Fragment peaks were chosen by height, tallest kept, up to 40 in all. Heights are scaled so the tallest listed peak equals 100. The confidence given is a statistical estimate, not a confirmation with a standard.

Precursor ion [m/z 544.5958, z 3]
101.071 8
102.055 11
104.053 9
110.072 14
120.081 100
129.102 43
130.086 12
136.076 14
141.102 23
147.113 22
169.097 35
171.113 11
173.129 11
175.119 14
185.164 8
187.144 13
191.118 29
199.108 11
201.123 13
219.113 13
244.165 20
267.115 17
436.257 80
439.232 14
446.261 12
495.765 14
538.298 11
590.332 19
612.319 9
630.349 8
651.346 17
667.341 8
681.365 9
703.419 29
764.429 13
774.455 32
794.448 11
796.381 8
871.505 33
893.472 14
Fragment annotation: Q immonium (101.071) | E immonium (102.055) | F immonium (120.081) | Y immonium (136.076) | y1+ (175.119) | y3+ (439.232) | y4+ (538.298) | y5+ (667.341) | y6+ (796.381)
First choice: FQNIDFAEEVYTR
Confidence: probable
PTMs: none
Chemical formula: C74H106N18O24
Calculated mass: 1630.7627 Da
Intensity explained: 24%
Bond coverage: 5 of 12
Protein match: Guanine deaminase (GDA, Q9Y2T3)
Protein's organism: Homo sapiens
Neutral mass: 1630.766 Da
Stretches of unproven order: F1-A7, Y11-T12
Probable co-eluting peptide: FAPAIMQALK, charge 2, m/z 545.31; its peaks: y1+ (147.113) | b2+ (219.113) | y5+ (590.332) | y6+ (703.419) | y7+ (774.455) | y8+ (871.505)

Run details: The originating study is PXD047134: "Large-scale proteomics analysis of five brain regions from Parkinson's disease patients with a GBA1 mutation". Species of origin: Homo sapiens. Sample details: material: brain tissue; clinical group: control. The peptides come from proteins digested with trypsin. How were the spectra acquired? On Q Exactive HF, using HCD.